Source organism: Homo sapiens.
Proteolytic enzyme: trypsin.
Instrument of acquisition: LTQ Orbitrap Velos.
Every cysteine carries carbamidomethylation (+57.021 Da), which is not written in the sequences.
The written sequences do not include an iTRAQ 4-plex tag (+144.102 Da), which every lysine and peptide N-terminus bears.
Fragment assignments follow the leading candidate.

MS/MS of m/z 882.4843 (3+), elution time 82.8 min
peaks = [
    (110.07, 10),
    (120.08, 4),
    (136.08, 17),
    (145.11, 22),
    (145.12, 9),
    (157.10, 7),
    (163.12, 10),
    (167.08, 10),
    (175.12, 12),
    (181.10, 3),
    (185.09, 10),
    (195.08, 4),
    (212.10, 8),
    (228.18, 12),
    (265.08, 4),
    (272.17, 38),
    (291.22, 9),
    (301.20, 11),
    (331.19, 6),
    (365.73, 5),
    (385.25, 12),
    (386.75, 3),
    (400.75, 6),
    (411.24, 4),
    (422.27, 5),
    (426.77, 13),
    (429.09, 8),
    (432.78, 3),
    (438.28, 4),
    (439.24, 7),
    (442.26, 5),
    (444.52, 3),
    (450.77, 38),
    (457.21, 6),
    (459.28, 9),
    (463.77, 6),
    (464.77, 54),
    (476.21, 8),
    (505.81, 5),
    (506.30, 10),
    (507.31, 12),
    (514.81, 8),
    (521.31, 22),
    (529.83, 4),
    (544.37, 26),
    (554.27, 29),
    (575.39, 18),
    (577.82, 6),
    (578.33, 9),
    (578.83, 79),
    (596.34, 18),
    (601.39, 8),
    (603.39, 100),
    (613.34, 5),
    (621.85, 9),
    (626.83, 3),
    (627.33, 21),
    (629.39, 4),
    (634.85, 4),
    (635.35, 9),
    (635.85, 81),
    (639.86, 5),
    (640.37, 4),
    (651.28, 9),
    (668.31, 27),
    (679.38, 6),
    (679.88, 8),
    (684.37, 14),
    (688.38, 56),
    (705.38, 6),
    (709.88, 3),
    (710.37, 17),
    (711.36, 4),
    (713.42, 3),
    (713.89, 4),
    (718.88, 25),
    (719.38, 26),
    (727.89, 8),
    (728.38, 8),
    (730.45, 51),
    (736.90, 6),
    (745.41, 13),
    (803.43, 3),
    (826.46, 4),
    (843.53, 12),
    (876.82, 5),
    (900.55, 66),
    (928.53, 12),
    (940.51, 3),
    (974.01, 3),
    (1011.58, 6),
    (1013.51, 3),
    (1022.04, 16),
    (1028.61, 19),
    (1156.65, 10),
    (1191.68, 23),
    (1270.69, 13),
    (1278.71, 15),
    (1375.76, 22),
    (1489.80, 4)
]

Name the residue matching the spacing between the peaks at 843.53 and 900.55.
The residue matching the gap of 57.02 is glycine (G), residue mass 57.02.

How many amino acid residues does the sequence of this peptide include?
18 residues in total.

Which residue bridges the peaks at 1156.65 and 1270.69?
For a gap of 114.04, the match is asparagine (N), with residue mass 114.04.

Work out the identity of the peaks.
136.08 -> imm(Y) | 157.10 -> PS-CO internal | 167.08 -> PS-H2O internal | 175.12 -> y(1) | 185.09 -> PS internal | 212.10 -> NP internal | 272.17 -> y(2) | 331.19 -> b(1) | 365.73 -> y(4)++ | 422.27 -> y(5)++ | 439.24 -> PPMI internal | 457.21 -> PMID internal | 459.28 -> WK internal | 464.77 -> b(5)++ | 476.21 -> PSYQ internal | 506.30 -> y(7)-NH3++ | 514.81 -> y(7)++ | 521.31 -> b(6)++ | 544.37 -> y(3) | 554.27 -> PPMID internal | 575.39 -> a(2) | 578.83 -> b(7)++ | 596.34 -> y(8)++ | 603.39 -> b(2) | 627.33 -> b(8)-NH3++ | 629.39 -> GIWK internal | 635.85 -> b(8)++ | 639.86 -> y(9)++ | 668.31 -> PPMIDN internal | 679.38 -> y(10)-H2O++ | 679.88 -> y(10)-NH3++ | 684.37 -> b(9)++ | 688.38 -> y(10)++ | 713.42 -> y(4)-NH3 | 718.88 -> b(10)-H2O++ | 719.38 -> b(10)-NH3++ | 727.89 -> b(10)++ | 730.45 -> y(4) | 736.90 -> y(11)-NH3++ | 745.41 -> y(11)++ | 843.53 -> y(5) | 876.82 -> precursor-NH3+++ | 900.55 -> y(6) | 928.53 -> b(5) | 1011.58 -> y(7)-NH3 | 1013.51 -> y(16)-NH3++ | 1022.04 -> y(16)++ | 1028.61 -> y(7) | 1156.65 -> b(7) | 1191.68 -> y(8) | 1270.69 -> b(8) | 1278.71 -> y(9) | 1375.76 -> y(10) | 1489.80 -> y(11)

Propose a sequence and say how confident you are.
WKPPMIDNPSYQGIWKPR
Reliability: very high, 99%
Competing matches: none in contention

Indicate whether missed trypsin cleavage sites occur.
Missed cleavages: none.

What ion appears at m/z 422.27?
What appears at m/z 422.27 is y(5)++, namely the last 5 residues (IWKPR), charge 2+.

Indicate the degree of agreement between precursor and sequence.
Taking 882.4844 as the calculated m/z, the error equals -0.1 ppm.

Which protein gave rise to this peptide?
Calnexin (CANX, P27824), residues 383 to 400.